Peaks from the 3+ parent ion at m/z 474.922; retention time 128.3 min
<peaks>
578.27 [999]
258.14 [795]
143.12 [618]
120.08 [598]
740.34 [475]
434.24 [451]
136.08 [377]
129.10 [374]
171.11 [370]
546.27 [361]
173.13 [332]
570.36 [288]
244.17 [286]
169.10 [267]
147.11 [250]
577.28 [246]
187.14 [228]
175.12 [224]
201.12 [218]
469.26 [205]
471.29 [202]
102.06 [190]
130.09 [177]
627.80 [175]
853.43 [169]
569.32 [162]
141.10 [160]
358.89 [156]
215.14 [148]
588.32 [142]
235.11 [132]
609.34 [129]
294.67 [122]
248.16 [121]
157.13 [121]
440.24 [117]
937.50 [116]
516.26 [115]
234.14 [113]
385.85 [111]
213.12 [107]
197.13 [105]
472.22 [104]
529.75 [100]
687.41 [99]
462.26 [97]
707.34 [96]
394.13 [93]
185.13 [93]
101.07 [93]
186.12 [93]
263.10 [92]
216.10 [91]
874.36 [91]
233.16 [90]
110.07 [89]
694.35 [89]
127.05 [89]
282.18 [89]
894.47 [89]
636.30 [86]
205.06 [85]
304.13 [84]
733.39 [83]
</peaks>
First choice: [+57.0215]-DLSLTNIHEVPK - 25% / D[+57.0215]LSLTNIHEVPK - 10%
Explained peaks for the first candidate:
<peaks>
578.27 [999] = unknown
258.14 [795] = a(2)
143.12 [618] = unknown
120.08 [598] = unknown
740.34 [475] = unknown
434.24 [451] = unknown
136.08 [377] = unknown
129.10 [374] = y(1)-18
171.11 [370] = unknown
546.27 [361] = unknown
173.13 [332] = unknown
570.36 [288] = unknown
244.17 [286] = y(2)
169.10 [267] = unknown
147.11 [250] = y(1)
577.28 [246] = unknown
187.14 [228] = unknown
175.12 [224] = unknown
201.12 [218] = unknown
469.26 [205] = y(8)^2+
471.29 [202] = unknown
102.06 [190] = immonium E
130.09 [177] = y(1)-17
627.80 [175] = unknown
853.43 [169] = unknown
569.32 [162] = y(10)^2+
141.10 [160] = unknown
358.89 [156] = unknown
215.14 [148] = unknown
588.32 [142] = unknown
235.11 [132] = unknown
609.34 [129] = y(5)
294.67 [122] = unknown
248.16 [121] = unknown
157.13 [121] = unknown
440.24 [117] = unknown
937.50 [116] = y(8)
516.26 [115] = unknown
234.14 [113] = unknown
385.85 [111] = unknown
213.12 [107] = unknown
197.13 [105] = unknown
472.22 [104] = unknown
529.75 [100] = unknown
687.41 [99] = unknown
462.26 [97] = unknown
707.34 [96] = unknown
394.13 [93] = unknown
185.13 [93] = unknown
101.07 [93] = unknown
186.12 [93] = unknown
263.10 [92] = unknown
216.10 [91] = unknown
874.36 [91] = unknown
233.16 [90] = unknown
110.07 [89] = immonium H
694.35 [89] = unknown
127.05 [89] = unknown
282.18 [89] = unknown
894.47 [89] = unknown
636.30 [86] = unknown
205.06 [85] = unknown
304.13 [84] = unknown
733.39 [83] = unknown
</peaks>

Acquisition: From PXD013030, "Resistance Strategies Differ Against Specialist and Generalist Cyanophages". Sample details: organism: Synechococcus; treatment: cyanophage infection. Digested with trypsin. MS instrument: Q Exactive | fragmentation: HCD.